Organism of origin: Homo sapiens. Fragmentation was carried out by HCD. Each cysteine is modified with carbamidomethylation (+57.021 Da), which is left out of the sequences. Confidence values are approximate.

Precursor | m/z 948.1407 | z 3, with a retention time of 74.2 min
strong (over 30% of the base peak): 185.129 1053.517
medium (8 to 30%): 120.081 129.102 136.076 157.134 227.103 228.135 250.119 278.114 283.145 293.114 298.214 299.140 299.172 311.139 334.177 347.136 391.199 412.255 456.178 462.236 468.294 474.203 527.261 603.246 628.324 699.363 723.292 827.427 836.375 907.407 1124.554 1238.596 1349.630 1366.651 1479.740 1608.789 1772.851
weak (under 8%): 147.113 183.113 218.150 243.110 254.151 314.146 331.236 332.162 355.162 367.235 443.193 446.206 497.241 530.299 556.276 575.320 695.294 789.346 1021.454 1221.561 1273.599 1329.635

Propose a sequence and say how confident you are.
LALNYSVFYYEIQNAPEQACHLAK - confident, 99%

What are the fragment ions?
147.113 y1, 218.150 y2, 331.236 y3, 468.294 y4, 628.324 y5, 699.363 y6, 827.427 y7, 1053.517 y9, 527.261 y9^2, 1124.554 y10, 1238.596 y11, 1366.651 y12, 1479.740 y13, 1608.789 y14, 1329.635 y22^2, 185.129 b2, 298.214 b3, 412.255 b4, 575.320 b5, 129.102 y1-18, 1221.561 y11-17, 1349.630 y12-17, 1772.851 b15-17, 157.134 a2, 227.103 int(PE), 228.135 int(LN), 243.110 int(QN), 250.119 int(NY-28), 278.114 int(NY), 283.145 int(FY-28), 293.114 int(YE), 299.172 int(ALN), 311.139 int(FY), 314.146 int(QNA), 334.177 int(SVF), 355.162 int(PEQ), 391.199 int(LNY), 456.178 int(YYE), 462.236 int(ALNY), 474.203 int(FYY), 497.241 int(YSVF), 603.246 int(FYYE), 723.292 int(PEQACH), 120.081 immonium F, 136.076 immonium Y

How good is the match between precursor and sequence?
Error in ppm: +7.3 (calculated m/z 948.1338).

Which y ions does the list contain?
y1, y2, y3, y4, y5, y6, y7, y9, y10, y11, y12, y13, y14 and y22.